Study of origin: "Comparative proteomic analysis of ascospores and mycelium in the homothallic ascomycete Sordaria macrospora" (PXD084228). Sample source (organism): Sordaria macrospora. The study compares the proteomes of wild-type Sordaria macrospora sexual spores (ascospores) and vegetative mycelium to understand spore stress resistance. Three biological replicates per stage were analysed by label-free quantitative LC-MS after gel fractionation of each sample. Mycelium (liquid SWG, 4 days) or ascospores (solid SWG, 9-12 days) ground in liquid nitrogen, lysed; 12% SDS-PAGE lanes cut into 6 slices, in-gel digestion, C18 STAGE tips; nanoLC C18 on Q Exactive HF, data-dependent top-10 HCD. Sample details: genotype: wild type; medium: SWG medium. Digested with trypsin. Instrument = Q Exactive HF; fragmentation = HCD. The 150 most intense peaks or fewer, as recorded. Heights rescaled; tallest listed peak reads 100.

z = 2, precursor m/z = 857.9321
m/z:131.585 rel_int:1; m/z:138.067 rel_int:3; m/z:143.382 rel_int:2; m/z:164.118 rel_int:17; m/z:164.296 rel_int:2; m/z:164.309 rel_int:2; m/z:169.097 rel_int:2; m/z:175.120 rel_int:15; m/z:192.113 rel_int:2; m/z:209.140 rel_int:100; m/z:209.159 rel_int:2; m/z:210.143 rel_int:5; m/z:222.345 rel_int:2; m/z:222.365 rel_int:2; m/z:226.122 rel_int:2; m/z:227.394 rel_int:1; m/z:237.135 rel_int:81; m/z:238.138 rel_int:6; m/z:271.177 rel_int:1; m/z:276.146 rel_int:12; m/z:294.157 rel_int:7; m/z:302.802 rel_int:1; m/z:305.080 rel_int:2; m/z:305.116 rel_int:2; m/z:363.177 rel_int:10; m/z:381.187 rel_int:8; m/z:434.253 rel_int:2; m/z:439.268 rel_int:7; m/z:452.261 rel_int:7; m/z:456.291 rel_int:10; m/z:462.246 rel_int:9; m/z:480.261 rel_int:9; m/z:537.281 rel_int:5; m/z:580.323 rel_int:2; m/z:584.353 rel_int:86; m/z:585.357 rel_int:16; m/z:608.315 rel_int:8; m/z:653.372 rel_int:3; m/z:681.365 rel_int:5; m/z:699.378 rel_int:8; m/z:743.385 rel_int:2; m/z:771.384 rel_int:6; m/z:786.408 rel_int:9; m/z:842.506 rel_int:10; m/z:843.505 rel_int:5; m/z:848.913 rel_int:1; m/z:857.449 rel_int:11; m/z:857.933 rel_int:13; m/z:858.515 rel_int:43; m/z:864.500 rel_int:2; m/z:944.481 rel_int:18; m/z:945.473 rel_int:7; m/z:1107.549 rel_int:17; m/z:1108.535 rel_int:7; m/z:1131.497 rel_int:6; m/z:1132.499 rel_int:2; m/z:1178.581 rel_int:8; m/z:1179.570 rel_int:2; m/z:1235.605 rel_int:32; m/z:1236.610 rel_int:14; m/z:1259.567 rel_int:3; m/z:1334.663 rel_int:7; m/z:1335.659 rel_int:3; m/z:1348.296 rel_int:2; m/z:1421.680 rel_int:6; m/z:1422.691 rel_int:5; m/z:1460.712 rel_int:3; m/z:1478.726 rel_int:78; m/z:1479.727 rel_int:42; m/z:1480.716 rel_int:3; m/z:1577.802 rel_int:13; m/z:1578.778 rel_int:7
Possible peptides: {"HVGSVGAYSASN(+0.98)GAPAIR": "very strong, 99%"}
Theoretical neutral mass: 1713.8434 Da; Error: +3.6 ppm; Cleavages seen: 13 of 17; Protein match: Glutamate pyruvate transaminase (SMACR_06144, A0A8S8ZJI5); Residues: 110-127
Assigned peaks:
m/z 169.097: AP internal
m/z 175.120: y1
m/z 209.140: a2
m/z 210.143: a2 13C
m/z 237.135: b2
m/z 238.138: b2 13C
m/z 271.177: y2-NH3
m/z 276.146: b3-H2O
m/z 294.157: b3
m/z 363.177: b4-H2O
m/z 381.187: b4
m/z 439.268: y4-NH3
m/z 452.261: a5
m/z 456.291: y4
m/z 462.246: b5-H2O
m/z 480.261: b5
m/z 537.281: b6
m/z 580.323: a7
m/z 584.353: y6
m/z 585.357: y6 13C
m/z 608.315: b7
m/z 699.378: y7
m/z 743.385: a8
m/z 771.384: b8
m/z 786.408: y8
m/z 848.913: parent-H2O 2+
m/z 857.933: parent 2+
m/z 944.481: y10
m/z 1107.549: y11
m/z 1131.497: b12
m/z 1132.499: b12 13C
m/z 1178.581: y12
m/z 1235.605: y13
m/z 1236.610: y13 13C
m/z 1259.567: b14
m/z 1334.663: y14
m/z 1335.659: y14 13C
m/z 1421.680: y15
m/z 1422.691: y15 13C
m/z 1460.712: y16-H2O
m/z 1478.726: y16
m/z 1479.727: y16 13C
m/z 1577.802: y17